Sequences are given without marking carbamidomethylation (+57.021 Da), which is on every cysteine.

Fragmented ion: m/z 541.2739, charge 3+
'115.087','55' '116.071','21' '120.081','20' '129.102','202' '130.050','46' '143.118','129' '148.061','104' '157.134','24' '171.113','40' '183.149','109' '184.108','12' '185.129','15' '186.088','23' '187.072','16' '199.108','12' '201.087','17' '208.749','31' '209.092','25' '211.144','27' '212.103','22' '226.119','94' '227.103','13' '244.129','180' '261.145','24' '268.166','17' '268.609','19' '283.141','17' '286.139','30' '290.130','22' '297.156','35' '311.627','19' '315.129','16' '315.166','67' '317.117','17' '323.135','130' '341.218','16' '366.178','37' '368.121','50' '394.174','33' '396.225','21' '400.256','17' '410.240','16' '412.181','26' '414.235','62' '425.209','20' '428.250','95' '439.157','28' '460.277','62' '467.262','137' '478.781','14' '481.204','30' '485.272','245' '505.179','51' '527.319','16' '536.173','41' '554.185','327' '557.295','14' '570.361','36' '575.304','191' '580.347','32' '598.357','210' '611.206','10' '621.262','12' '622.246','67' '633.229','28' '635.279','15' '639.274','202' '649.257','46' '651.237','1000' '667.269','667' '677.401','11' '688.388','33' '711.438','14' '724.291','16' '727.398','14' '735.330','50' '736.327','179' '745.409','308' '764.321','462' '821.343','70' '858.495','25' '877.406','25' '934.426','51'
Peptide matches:
- GEDHDIPIGIDKALE: 0.99
Theoretical neutral mass: 1620.7995 Da; Precursor mass error: +0.2 ppm; Share of listed intensity explained: 48%; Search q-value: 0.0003
Peak labels: 130.050 [y1-H2O] | 148.061 [y1] | 187.072 [b2] | 261.145 [y2] | 268.166 [internal PIG] | 286.139 [internal GID] | 315.166 [internal DKA] | 366.178 [internal HDI] | 368.121 [internal DHD] | 414.235 [internal GIDK] | 428.250 [internal IDKA] | 439.157 [b4] | 460.277 [y4] | 481.204 [internal DHDI] | 536.173 [b5-H2O] | 554.185 [b5] | 557.295 [y5-H2O] | 575.304 [y5] | 639.274 [a6] | 649.257 [b6-H2O] | 667.269 [b6] | 688.388 [y6] | 727.398 [y7-H2O] | 736.327 [a7] | 745.409 [y7] | 764.321 [b7] | 858.495 [y8] | 877.406 [b8] | 934.426 [b9]

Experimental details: The sample material stems from Homo sapiens. Sample conditions: strain: HEK 293T cells (expression host); material: purified recombinant Sgk3 protein; extract: GluC digest. Proteins were cut into peptides with Glu-C. Tandem mass spectra were obtained on Q Exactive. These are deconvoluted peaks, so an ion of higher charge, the precursor included, can appear at its 1+ m/z.